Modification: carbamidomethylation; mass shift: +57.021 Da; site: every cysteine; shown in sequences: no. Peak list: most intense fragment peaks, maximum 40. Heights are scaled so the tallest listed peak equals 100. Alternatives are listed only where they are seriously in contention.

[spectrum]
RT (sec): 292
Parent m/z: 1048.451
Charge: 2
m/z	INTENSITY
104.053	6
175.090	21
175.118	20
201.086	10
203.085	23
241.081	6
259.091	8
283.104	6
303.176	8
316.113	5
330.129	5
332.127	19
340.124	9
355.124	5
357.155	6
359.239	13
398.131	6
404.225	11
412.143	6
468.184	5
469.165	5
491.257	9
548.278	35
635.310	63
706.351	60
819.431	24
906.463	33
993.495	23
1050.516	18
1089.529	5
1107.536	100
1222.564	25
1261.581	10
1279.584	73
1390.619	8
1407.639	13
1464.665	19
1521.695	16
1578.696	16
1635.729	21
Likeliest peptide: MAEEGGGGQGDGGSSLASGSTQR
Posterior probability: 0.99
Other possibilities: nothing close
Modified residues: none | Calculated mass: 2094.8872 Da | Share of listed intensity explained: 92% | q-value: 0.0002 | Measured neutral mass: 2094.887 Da | Stretches of unproven order: M1-A2
Matched peaks: 104.053 immonium M, 175.090 a2, 175.118 y1, 201.086 AE internal, 203.085 b2, 241.081 EE-H2O internal, 259.091 EE internal, 303.176 y2, 316.113 EEG internal, 330.129 AEE internal, 332.127 b3, 404.225 y3, 491.257 y4, 548.278 y5, 635.310 y6, 706.351 y7, 819.431 y8, 906.463 y9, 993.495 y10, 1050.516 y11, 1089.529 y12-H2O, 1107.536 y12, 1222.564 y13, 1261.581 y14-H2O, 1279.584 y14, 1390.619 y15-NH3, 1407.639 y15, 1464.665 y16, 1521.695 y17, 1578.696 y18, 1635.729 y19

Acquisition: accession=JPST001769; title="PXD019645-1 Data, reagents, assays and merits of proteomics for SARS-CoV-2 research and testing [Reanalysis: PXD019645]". The protein sample was treated with trypsin for digestion. Data acquired on Orbitrap Fusion Lumos.